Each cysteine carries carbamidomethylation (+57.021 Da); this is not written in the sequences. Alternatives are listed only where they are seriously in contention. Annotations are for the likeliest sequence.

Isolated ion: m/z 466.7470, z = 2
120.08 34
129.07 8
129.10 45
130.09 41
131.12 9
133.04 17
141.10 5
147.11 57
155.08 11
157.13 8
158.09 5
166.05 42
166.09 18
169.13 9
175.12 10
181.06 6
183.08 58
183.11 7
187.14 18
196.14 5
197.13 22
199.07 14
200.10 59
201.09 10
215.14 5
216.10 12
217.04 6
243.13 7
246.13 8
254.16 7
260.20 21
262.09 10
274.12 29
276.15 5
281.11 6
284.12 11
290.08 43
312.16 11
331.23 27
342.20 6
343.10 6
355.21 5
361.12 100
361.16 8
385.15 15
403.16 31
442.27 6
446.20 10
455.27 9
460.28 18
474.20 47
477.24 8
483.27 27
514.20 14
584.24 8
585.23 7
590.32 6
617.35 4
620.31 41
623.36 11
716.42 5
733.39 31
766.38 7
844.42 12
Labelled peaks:
147.11: y1 +K
260.20: y2 +I
331.23: y3 +A
460.28: y4 +E
620.31: y5 +C
733.39: y6 +I
200.10: b2 +AQ
129.10: y1-H2O
130.09: y1-NH3
442.27: y4-H2O
844.42: y7-NH3
183.08: b2-NH3
584.24: b5-H2O
585.23: b5-NH3
343.10: internal-CEA-H2O
361.12: internal-CEA
385.15: internal-ICE-H2O
403.16: internal-ICE
474.20: internal-ICEA
133.04: imm. C(cam)
Peptide call: AQICEAIK, 0.99
Formula: C39H69N11O13S
Mass error: -0.3 ppm
Intensity explained: 55%
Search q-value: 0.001
Species: Proteus mirabilis
Peptide ends: one end was not made by the enzyme

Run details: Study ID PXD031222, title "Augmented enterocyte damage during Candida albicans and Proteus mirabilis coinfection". Species in the dataset: Candida albicans and Proteus mirabilis HI4320. Experimental condition: strain: HI4320; medium: KBM cell culture medium; treatment: none (unconditioned medium); time: 5 h. Protease: trypsin. Acquired on Q Exactive HF.